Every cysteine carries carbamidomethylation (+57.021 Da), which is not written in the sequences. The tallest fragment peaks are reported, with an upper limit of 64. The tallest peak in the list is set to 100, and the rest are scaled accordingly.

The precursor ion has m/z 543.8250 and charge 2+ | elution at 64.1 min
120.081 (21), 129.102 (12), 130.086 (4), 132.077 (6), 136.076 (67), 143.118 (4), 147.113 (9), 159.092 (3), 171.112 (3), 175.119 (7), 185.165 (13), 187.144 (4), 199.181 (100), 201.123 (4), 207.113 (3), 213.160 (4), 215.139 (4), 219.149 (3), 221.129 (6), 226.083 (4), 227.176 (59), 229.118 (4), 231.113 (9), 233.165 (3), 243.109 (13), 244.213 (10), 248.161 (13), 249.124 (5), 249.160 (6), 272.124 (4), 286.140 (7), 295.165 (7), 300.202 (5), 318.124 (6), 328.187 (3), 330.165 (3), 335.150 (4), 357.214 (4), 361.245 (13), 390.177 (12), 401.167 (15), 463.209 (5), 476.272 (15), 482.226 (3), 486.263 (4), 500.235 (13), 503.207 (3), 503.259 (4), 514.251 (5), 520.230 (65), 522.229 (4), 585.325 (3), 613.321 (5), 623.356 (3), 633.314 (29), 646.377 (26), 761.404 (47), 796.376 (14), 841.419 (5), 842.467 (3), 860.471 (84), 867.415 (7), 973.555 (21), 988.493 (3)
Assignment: ILVDGIDITK [very high, 99%]
Mods: none | Theoretical neutral mass: 1085.6332 Da | Error: +2.0 ppm | Share of listed intensity explained: 56% | Bonds covered: 8 of 9 | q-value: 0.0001 | Order not fixed by the main ion series: G5-I6
Fragment assignments: a2 at 199.181 | y8 at 860.471 | b2 at 227.176 | y7 at 761.404 | y6 at 646.377 | y9 at 973.555 | internal DGID at 401.167 | y4 at 476.272 | y2 at 248.161 | y3 at 361.245 | internal LV-CO at 185.165 | y1-H2O at 129.102 | y1 at 147.113 | internal DGI at 286.140 | internal LV at 213.160 | internal ID-CO at 201.123 | internal VDG at 272.124 | internal GI-CO at 143.118 | internal IT at 215.139 | internal ID at 229.118 | internal IT-CO at 187.144 | y1-NH3 at 130.086 | internal GI at 171.112 | y8-H2O at 842.467 | internal DIT at 330.165 | internal LVD at 328.187
Probable second peptide in the scan: NQFISTAAYLGQCR, 3+, precursor 543.60. Ions: y1 at 175.119 | b2 at 243.109 | y2 at 335.150 | b3 at 390.177 | y3 at 463.209 | b4 at 503.259 | y4 at 520.230 | y5 at 633.314 | y6 at 796.376 | y7 at 867.415

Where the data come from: Organism of origin: Entamoeba histolytica HM-1:IMSS. The sample: strain: HM-1:IMSS; material: trophozoites; genotype: HA-EhRacM overexpression; treatment: DSP crosslinking; medium: BIS medium; extract: anti-HA co-immunoprecipitation eluate. Enzyme used for proteolysis: trypsin. The peptides were measured on Orbitrap Fusion Lumos.